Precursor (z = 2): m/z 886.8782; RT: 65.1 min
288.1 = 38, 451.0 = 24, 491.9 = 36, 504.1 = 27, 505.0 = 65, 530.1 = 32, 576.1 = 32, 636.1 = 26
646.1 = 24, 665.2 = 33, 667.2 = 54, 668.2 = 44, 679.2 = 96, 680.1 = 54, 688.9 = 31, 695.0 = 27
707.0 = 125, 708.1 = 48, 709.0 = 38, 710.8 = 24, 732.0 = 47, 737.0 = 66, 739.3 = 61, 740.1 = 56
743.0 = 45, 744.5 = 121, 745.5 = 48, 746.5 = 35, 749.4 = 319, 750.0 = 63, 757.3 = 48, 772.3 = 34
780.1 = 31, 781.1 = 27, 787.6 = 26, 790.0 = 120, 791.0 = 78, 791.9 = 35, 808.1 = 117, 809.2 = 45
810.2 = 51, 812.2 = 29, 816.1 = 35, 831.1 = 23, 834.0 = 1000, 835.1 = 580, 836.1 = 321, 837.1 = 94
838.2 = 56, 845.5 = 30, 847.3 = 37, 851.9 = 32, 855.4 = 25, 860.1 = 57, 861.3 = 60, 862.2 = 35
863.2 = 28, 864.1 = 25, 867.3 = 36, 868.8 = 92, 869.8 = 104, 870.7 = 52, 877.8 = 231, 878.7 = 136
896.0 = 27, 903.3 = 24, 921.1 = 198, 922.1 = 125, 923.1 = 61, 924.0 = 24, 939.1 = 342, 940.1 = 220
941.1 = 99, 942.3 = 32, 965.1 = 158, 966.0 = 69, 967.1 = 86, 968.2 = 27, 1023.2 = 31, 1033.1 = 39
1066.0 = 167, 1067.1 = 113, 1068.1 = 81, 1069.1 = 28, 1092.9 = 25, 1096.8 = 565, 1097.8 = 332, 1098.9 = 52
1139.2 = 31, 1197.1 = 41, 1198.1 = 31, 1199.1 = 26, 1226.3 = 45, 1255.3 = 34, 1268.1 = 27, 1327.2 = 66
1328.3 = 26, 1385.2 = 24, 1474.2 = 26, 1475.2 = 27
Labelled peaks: 491.9 is y4; 737.0 is y7 +GGM; 834.0 is y8 +P; 965.1 is y9 +M; 1066.0 is y10 +T; 1197.1 is y11 +M; 505.0 is b4; 576.1 is b5 +A; 707.0 is b6 +M; 808.1 is b7 +T; 939.1 is b8 +M; 816.1 is y8-H2O; 688.9 is b6-H2O; 790.0 is b7-H2O; 921.1 is b8-H2O; 780.1 is a7; 877.8 is p-H2O²⁺; 708.1 is b6 isotope; 791.0 is b7-H2O isotope; 809.2 is b7 isotope; 835.1 is y8 isotope; 922.1 is b8-H2O isotope; 940.1 is b8 isotope; 966.0 is y9 isotope; 1067.1 is y10 isotope; 1198.1 is y11 isotope
ID: LFEDAMTMPGGMGEMR
Reliability: 0.99
Calculated mass: 1771.7402 Da; Precursor error: +0.9 ppm; Backbone bonds with an ion: 7 of 15; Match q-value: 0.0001; Neutral mass: 1771.742 Da

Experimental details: Enzymatic digestion was performed using trypsin. These are CID spectra. MS2 resolution: low (0.5 m/z tolerance).